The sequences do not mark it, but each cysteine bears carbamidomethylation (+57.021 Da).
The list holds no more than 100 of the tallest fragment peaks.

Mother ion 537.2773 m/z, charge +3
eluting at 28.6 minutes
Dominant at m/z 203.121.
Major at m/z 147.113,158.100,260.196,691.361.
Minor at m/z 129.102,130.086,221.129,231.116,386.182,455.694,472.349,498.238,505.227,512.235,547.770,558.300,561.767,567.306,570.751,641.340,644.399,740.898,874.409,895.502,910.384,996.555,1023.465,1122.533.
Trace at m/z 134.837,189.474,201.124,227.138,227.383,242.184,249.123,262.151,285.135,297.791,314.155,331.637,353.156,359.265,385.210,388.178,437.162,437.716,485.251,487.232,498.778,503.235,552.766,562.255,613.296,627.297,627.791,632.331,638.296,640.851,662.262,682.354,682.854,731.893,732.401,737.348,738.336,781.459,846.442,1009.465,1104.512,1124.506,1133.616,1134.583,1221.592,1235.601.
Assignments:
y1 147.11
y2 260.20
y10^2 567.31
y1-H2O 129.10
y1-NH3 130.09
y9 996.56
int. FHT 386.18
b9^2 512.24
b9 1023.47
y8 895.50
y10-H2O^2 558.30
y6 644.40
y4 472.35
y7 781.46
y10 1133.62
y12^2 isotope 682.85
y3 359.27
y11^2 640.85
y12^2 682.35
y13^2 isotope 732.40
y11-NH3^2 632.33
int. HTN 353.16
y13^2 731.89
int. GDIV 385.21
y9^2 498.78
Candidate: M(+15.99)VT(-18.01)FHTNHGDIVIK
Reliability: 80%
Lower-ranked matches: something unlisted (confidence 20%)
Measured neutral mass: 1608.810 Da

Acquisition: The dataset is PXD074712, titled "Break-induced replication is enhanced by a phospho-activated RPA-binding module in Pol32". Organisms in this study: Escherichia coli and Saccharomyces cerevisiae. The sample: material: recombinant Trx-Pol32 RBM (aa 248-264) fusion protein expressed in E. coli; treatment: in vitro kinase reaction with TAP-tagged Cka2. Cleavage enzyme: trypsin. Instrument and fragmentation method: Orbitrap Exploris 480, HCD.